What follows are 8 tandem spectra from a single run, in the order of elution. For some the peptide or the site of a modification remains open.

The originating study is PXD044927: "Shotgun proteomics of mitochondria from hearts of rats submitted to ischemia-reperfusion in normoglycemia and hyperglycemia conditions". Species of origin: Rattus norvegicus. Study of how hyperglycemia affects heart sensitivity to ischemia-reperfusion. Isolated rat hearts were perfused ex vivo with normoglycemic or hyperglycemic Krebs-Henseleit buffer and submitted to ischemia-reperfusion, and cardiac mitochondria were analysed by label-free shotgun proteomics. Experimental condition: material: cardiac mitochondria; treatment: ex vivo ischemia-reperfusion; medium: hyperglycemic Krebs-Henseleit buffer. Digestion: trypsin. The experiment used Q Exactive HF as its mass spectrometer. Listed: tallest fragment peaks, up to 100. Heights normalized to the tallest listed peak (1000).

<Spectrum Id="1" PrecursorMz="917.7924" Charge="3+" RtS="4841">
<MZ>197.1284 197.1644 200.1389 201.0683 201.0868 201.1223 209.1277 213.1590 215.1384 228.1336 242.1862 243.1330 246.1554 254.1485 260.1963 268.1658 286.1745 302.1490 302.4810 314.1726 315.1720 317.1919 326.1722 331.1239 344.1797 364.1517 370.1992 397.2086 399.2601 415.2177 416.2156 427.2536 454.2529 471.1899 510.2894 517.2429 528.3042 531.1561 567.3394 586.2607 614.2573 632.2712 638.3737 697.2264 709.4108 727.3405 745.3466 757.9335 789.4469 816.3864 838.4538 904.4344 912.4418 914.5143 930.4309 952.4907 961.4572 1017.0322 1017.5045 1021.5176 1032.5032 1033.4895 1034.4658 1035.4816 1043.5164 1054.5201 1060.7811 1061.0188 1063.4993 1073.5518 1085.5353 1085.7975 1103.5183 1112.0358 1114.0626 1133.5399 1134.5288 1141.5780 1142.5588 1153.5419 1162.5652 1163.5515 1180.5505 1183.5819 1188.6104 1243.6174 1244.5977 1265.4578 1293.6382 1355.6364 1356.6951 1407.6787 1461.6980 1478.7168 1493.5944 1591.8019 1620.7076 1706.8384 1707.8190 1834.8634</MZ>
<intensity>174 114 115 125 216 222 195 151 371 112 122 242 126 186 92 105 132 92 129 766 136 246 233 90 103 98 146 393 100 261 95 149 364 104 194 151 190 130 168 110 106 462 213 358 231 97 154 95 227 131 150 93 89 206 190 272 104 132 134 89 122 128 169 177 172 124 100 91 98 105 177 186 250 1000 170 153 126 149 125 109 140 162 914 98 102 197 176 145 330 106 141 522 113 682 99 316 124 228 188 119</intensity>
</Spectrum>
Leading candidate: LAELTPGFSGADIANIC[Nethylmaleimide]NEAALHAAR picked at isotope +1 (high)
PTMs: N-ethylmaleimide on C17
Observed mass: 2750.355 Da (M+1 peak)
Peaks accounted for:
- y2, 246.1554
- y3, 317.1919
- y4, 454.2529
- y5, 567.3394
- y6, 638.3737
- y7, 709.4108
- y8, 838.4538
- y9, 952.4907
- y10, 1180.5505
- y11, 1293.6382
- y12, 1407.6787
- y13, 1478.7168
- y14, 1591.8019
- y15, 1706.8384
- y17, 1834.8634
- y18^2, 961.4572
- y20^2, 1063.4993
- y21^2, 1112.0358
- y22^2, 1162.5652
- b3, 314.1726
- b4, 427.2536
- b5, 528.3042
- y13-17, 1461.6980
- y20-18^2, 1054.5201
- y21-17^2, 1103.5183
- y22-18^2, 1153.5419
- b5-18, 510.2894
- b24-17^2, 1244.5977
- a3, 286.1745
- a4, 399.2601
- int(LT-18), 197.1284
- int(NI-28), 200.1389
- int(AE), 201.0868
- int(LT), 215.1384
- int(NI), 228.1336
- int(EL), 243.1330
- int(PGF), 302.1490
- int(ELT-18), 326.1722
- int(SGAD), 331.1239
- int(ELT), 344.1797
- int(AELT), 415.2177
- int(PGFSGA), 517.2429

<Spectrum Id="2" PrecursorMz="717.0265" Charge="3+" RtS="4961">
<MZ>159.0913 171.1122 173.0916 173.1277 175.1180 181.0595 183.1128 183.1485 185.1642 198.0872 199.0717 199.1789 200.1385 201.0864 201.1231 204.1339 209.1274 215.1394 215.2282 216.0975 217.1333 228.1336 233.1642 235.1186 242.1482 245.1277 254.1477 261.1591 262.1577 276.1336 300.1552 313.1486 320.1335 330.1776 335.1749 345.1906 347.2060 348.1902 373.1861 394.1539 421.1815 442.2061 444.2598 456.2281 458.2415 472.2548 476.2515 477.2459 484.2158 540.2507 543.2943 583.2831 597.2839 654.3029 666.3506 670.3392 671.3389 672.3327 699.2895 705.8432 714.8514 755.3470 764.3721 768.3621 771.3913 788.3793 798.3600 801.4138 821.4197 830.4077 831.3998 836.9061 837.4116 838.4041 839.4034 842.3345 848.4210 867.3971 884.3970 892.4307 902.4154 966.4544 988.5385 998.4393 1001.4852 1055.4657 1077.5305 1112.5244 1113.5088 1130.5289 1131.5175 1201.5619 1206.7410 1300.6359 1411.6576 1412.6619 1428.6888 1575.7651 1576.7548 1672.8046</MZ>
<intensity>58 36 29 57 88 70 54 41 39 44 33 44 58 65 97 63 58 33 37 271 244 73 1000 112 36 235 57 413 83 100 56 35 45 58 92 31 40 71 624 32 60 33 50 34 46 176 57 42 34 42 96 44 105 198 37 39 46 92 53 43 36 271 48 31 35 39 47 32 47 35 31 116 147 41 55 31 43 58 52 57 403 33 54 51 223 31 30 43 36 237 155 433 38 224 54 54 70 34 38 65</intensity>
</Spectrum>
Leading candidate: unknown
Observed mass: 2148.058 Da

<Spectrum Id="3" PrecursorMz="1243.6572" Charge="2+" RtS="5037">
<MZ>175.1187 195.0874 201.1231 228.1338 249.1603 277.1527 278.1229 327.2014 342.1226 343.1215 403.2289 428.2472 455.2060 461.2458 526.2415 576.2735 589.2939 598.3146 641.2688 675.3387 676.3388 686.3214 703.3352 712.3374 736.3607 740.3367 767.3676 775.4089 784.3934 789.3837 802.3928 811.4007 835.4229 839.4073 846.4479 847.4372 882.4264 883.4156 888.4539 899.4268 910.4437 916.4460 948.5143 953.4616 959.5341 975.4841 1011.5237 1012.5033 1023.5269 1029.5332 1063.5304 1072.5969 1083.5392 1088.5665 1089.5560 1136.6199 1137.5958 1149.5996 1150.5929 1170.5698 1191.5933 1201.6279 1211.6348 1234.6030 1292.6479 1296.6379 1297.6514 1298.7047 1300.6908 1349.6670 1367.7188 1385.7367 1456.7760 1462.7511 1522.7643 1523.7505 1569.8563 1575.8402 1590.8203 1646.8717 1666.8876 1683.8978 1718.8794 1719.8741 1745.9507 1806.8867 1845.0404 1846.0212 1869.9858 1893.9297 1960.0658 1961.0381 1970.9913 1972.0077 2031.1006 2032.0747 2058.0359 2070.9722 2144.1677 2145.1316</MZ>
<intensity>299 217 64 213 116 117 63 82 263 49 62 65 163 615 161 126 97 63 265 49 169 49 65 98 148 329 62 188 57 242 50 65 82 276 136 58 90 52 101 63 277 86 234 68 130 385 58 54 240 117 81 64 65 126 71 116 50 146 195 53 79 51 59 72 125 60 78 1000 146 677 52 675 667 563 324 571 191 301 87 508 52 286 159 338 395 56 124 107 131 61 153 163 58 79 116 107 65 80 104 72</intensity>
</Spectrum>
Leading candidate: GHM[Oxidation]LADVVAIIGTQDIVFGEIDR picked at isotope +1 (fairly high)
PTMs: oxidation on M3
Observed mass: 2485.300 Da (M+1 peak)
Peaks accounted for:
- y1, 175.1187
- y3, 403.2289
- y5, 589.2939
- y6, 736.3607
- y7, 835.4229
- y8, 948.5143
- y9, 1063.5304
- y10, 1191.5933
- y11, 1292.6479
- y12, 1349.6670
- y12^2, 675.3387
- y13, 1462.7511
- y14, 1575.8402
- y15, 1646.8717
- y16, 1745.9507
- y20, 2144.1677
- b2, 195.0874
- b3, 342.1226
- b4, 455.2060
- b5, 526.2415
- b6, 641.2688
- b7, 740.3367
- b8, 839.4073
- b9, 910.4437
- b10, 1023.5269
- b11, 1136.6199
- y21-17^2, 1137.5958
- b3-64, 278.1229
- b7-64, 676.3388
- b8-64, 775.4089
- b9-64, 846.4479
- b10-64, 959.5341
- b21-18^2, 1089.5560

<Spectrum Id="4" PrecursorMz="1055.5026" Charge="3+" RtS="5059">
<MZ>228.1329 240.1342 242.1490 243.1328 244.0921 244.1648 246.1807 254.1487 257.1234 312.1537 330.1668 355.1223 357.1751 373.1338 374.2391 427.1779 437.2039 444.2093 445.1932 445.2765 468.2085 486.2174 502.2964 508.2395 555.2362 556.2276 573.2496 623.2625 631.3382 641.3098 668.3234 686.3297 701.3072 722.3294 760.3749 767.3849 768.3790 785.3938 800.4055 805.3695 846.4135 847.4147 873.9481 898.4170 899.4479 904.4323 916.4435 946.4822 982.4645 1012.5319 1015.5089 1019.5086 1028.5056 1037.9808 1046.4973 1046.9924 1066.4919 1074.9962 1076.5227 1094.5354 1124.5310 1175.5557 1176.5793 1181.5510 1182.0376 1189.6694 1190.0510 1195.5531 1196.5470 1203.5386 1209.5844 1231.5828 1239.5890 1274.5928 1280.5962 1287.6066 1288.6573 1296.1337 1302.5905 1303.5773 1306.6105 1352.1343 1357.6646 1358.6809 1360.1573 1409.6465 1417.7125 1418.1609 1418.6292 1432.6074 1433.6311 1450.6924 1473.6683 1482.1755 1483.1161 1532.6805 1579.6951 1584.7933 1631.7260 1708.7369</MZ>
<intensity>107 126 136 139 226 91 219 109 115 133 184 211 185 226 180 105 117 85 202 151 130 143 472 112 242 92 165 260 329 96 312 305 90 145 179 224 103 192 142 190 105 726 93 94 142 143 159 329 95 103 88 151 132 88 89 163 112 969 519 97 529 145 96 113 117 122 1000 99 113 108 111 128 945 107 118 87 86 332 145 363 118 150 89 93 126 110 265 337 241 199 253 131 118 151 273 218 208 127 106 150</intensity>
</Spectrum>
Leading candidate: SLEDQLVMVGQRVEFEC[Nethylmaleimide]EVSEEGAQVK picked at isotope +1 (high)
PTMs: N-ethylmaleimide on C17
Observed mass: 3163.486 Da (M+1 peak)
Peaks accounted for:
- y2, 246.1807
- y3, 374.2391
- y4, 445.2765
- y5, 502.2964
- y6, 631.3382
- y7, 760.3749
- y8, 847.4147
- y9, 946.4822
- y11, 1303.5773
- y12, 1432.6074
- y13, 1579.6951
- y14, 1708.7369
- y16^2, 982.4645
- y17^2, 1046.4973
- y18^2, 1074.9962
- y19^2, 1124.5310
- y20^2, 1190.0510
- y21^2, 1239.5890
- y22^2, 1296.1337
- y23^2, 1360.1573
- y25^2, 1482.1755
- b3, 330.1668
- b4, 445.1932
- b5, 573.2496
- b6, 686.3297
- b7, 785.3938
- b8, 916.4435
- b9, 1015.5089
- b14, 1584.7933
- y17-17^2, 1037.9808
- y18-17^2, 1066.4919
- y20-17^2, 1181.5510
- y22-17^2, 1287.6066
- y25-17^2, 1473.6683
- b3-18, 312.1537
- b4-18, 427.1779
- b5-18, 555.2362
- b5-17, 556.2276
- b6-18, 668.3234
- b7-18, 767.3849
- b7-17, 768.3790
- b8-18, 898.4170
- int(QV), 228.1329
- int(QL), 242.1490
- int(LE), 243.1328
- int(DQ), 244.0921
- int(GAQ), 257.1234
- int(EDQ-18), 355.1223
- int(DQL), 357.1751
- int(EDQ), 373.1338
- int(LEDQ), 486.2174
- y17^2 13C, 1046.9924

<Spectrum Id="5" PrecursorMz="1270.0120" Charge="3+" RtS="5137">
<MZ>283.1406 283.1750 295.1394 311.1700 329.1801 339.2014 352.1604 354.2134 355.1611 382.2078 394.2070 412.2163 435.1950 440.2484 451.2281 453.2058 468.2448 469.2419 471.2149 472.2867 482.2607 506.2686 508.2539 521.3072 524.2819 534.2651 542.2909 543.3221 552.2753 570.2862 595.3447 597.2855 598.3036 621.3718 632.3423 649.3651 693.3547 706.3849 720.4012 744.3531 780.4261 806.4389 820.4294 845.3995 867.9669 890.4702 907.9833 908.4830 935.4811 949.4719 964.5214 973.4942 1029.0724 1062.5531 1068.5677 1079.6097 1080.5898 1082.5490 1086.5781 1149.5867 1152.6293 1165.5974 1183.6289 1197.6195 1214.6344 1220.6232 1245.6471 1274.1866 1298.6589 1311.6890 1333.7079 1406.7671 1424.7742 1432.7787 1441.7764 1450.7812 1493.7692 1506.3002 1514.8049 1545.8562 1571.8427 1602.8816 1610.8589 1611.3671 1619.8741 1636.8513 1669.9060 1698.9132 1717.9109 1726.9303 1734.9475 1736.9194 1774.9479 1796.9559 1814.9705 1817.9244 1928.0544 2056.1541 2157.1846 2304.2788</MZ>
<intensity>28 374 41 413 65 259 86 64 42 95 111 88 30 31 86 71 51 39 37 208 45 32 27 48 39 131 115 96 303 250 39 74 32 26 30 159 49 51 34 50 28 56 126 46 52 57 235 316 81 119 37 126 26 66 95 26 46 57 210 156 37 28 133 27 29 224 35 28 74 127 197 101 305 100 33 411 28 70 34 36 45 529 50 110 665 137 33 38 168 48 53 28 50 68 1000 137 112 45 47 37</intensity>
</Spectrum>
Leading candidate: TSAPGGVPLQPQELEFTKLPN[Deamidated]GLVIASLENYAPLSR (high)
PTMs: deamidation on N21
Observed mass: 3807.014 Da
Peaks accounted for:
- y4, 472.2867
- y5, 543.3221
- y6, 706.3849
- y7, 820.4294
- y8, 949.4719
- y9, 1062.5531
- y10, 1149.5867
- y11, 1220.6232
- y12, 1333.7079
- y13, 1432.7787
- y14, 1545.8562
- y15, 1602.8816
- y16, 1717.9109
- y17, 1814.9705
- y17^2, 907.9833
- y18, 1928.0544
- y18^2, 964.5214
- y19, 2056.1541
- y20, 2157.1846
- y21, 2304.2788
- y21^2, 1152.6293
- y26^2, 1450.7812
- y27^2, 1514.8049
- y29^2, 1619.8741
- y33^2, 1774.9479
- y33^3, 1183.6289
- b6, 471.2149
- b7, 570.2862
- b9, 780.4261
- b10, 908.4830
- y17-18, 1796.9559
- y26-18^2, 1441.7764
- y27-17^2, 1506.3002
- y29-18^2, 1610.8589
- y29-17^2, 1611.3671
- b6-18, 453.2058
- b7-18, 552.2753
- b10-18, 890.4702
- a7, 542.2909
- int(APGG), 283.1406
- int(PGGV), 311.1700
- int(PLQ), 339.2014
- int(PQE), 355.1611
- int(PQEL), 468.2448
- int(PN[Deamidated]GLV), 482.2607
- int(PGGVPL), 521.3072
- int(PN[Deamidated]GLVI), 595.3447
- int(PQELE), 597.2855
- int(PLQPQE), 693.3547
- int(PQELEF), 744.3531

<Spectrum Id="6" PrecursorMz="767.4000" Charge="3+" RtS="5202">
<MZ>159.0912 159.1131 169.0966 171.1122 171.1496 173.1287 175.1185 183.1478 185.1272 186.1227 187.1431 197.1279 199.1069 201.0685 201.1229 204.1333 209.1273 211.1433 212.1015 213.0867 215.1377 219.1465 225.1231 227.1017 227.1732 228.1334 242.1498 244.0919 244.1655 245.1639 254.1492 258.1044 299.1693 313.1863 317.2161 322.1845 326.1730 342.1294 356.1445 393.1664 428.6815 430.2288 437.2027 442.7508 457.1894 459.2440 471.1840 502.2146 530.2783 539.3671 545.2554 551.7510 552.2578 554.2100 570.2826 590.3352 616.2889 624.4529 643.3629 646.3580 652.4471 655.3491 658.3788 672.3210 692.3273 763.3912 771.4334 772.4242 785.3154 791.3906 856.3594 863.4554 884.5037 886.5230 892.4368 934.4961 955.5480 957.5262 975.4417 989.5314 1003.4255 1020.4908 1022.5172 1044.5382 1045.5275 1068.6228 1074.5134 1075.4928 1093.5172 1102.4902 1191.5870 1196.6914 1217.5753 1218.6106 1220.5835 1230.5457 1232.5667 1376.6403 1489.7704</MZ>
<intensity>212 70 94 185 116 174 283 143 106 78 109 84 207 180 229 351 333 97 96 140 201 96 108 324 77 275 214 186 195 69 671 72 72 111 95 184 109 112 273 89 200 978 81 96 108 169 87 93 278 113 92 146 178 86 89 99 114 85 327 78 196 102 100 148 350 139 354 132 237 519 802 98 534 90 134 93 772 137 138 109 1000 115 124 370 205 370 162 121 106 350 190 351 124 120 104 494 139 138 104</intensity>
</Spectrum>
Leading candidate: C[Nethylmaleimide]RTSPDAFVQIALQLAHFR picked at isotope +2 (high)
PTMs: N-ethylmaleimide on C1
Observed mass: 2299.178 Da (M+2 peak)
Peaks accounted for:
- y1, 175.1185
- y2, 322.1845
- y3, 459.2440
- y4, 530.2783
- y5, 643.3629
- y6, 771.4334
- y7, 884.5037
- y7^2, 442.7508
- y8, 955.5480
- y9, 1068.6228
- y10, 1196.6914
- y15^2, 863.4554
- y17^2, 957.5262
- b6, 785.3154
- b6^2, 393.1664
- b7, 856.3594
- b7^2, 428.6815
- b8, 1003.4255
- b8^2, 502.2146
- b9, 1102.4902
- b9^2, 551.7510
- b10, 1230.5457
- b11^2, 672.3210
- y10-17^2, 590.3352
- a1, 201.0685
- int(QIA), 313.1863
- b9^2 13C, 552.2578

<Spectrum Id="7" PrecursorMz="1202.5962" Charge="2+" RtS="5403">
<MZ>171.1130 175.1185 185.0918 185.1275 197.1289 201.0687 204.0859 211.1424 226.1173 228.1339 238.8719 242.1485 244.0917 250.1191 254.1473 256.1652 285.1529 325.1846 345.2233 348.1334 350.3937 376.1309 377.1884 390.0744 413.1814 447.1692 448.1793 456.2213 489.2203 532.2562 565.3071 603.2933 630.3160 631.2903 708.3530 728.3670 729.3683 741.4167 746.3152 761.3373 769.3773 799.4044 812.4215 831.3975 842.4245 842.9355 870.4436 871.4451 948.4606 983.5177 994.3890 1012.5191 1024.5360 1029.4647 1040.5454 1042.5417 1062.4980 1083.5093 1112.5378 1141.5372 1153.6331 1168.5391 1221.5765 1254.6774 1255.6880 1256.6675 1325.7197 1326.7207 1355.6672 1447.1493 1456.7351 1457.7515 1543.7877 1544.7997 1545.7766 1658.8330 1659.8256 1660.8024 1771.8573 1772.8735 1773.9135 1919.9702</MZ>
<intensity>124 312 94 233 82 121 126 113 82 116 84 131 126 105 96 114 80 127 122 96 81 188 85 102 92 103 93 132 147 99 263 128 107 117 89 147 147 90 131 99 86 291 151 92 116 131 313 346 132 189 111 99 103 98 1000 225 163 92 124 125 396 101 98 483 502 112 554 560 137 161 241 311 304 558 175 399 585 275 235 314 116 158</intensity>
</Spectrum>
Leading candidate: LAAC[Nethylmaleimide]FLDSMATLGLAAYGYGIR picked at isotope +2 (high)
PTMs: N-ethylmaleimide on C4
Observed mass: 2403.178 Da (M+2 peak)
Peaks accounted for:
- y1, 175.1185
- y3, 345.2233
- y5, 565.3071
- y6, 728.3670
- y7, 799.4044
- y8, 870.4436
- y9, 983.5177
- y10, 1040.5454
- y11, 1153.6331
- y12, 1254.6774
- y13, 1325.7197
- y14, 1456.7351
- y15, 1543.7877
- y16, 1658.8330
- b2, 185.1275
- b3, 256.1652
- b5, 631.2903
- a5, 603.2933
- int(GLA), 242.1485
- int(AC[Nethylmaleimide]F), 447.1692
- y6 13C, 729.3683
- y8 13C, 871.4451
- y12 13C, 1255.6880
- y13 13C, 1326.7207
- y15 13C, 1544.7997
- y16 13C, 1659.8256

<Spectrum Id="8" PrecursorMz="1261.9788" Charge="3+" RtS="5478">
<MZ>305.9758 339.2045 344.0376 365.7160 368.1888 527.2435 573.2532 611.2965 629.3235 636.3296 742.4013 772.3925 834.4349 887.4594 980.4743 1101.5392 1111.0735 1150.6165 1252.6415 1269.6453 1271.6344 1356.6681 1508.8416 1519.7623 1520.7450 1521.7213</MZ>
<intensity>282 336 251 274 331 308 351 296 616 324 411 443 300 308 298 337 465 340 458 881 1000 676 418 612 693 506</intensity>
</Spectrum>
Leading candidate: NVTASGVIPQISLIMGPC[Nethylmaleimide]AGGAVYSPALTDFTFMVK picked at isotope +3 (low)
Observed mass: 3782.915 Da (M+3 peak)
Peaks accounted for:
- y6, 772.3925
- y9, 1101.5392
- y11, 1269.6453
- y12, 1356.6681
- y13, 1519.7623
- b7, 629.3235
- b8, 742.4013
- y11-17, 1252.6415
- b4-18, 368.1888
- b12-17, 1150.6165